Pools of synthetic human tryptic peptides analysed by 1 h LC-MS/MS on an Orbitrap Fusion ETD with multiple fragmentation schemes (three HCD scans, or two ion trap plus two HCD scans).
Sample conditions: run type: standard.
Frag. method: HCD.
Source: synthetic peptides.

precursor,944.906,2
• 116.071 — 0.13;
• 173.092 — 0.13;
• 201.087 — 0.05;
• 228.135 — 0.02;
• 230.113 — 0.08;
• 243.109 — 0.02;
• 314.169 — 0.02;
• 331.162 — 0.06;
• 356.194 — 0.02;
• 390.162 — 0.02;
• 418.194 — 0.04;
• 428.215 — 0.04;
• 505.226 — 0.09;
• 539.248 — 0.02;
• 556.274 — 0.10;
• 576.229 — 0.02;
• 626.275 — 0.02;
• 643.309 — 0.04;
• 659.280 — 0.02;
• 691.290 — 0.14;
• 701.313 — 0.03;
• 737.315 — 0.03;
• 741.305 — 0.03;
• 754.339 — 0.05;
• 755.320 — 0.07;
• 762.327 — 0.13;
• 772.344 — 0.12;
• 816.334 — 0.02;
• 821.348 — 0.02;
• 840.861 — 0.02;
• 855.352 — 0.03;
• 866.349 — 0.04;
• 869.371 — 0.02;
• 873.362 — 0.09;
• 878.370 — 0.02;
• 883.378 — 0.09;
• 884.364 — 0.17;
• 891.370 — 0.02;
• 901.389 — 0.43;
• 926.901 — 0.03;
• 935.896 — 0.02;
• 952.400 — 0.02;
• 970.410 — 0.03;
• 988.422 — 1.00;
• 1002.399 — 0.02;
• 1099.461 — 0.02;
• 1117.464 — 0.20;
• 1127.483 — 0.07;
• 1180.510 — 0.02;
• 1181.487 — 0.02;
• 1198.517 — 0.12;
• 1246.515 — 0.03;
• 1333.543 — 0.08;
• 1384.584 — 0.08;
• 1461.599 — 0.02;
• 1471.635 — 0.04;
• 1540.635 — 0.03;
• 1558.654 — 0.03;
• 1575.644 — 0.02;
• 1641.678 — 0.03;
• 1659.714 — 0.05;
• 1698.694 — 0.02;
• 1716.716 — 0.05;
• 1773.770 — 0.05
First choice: AELNQSEEPEAGESSTGGP 99%
Bond coverage: 16 of 18
Neutral mass: 1887.797 Da
Residues the ladder does not order: A1-E2, G12-E13
Peak identities: y1 (116.071); y2 (173.092); b2 (201.087); internal-LN (228.135); y3 (230.113); internal-NQ (243.109); b3 (314.169); y4 (331.162); internal-LNQ (356.194); y5 (418.194); b4 (428.215); y6 (505.226); b5-NH3 (539.248); b5 (556.274); b6-NH3 (626.275); b6 (643.309); y8 (691.290); b7-H2O (754.339); b7-NH3 (755.320); y9 (762.327); b7 (772.344); y10-H2O (873.362); b8-H2O (883.378); b8-NH3 (884.364); y10 (891.370); b8 (901.389); p-H2O^2+ (935.896); y11-H2O (970.410); y11 (988.422); y12-H2O (1099.461); y12 (1117.464); b10 (1127.483); b11-H2O (1180.510); b11-NH3 (1181.487); b11 (1198.517); y13 (1246.515); y14 (1333.543); b13 (1384.584); y15 (1461.599); b14 (1471.635); b15-H2O (1540.635); b15 (1558.654); y16 (1575.644); b16-H2O (1641.678); b16 (1659.714); b17-H2O (1698.694); b17 (1716.716)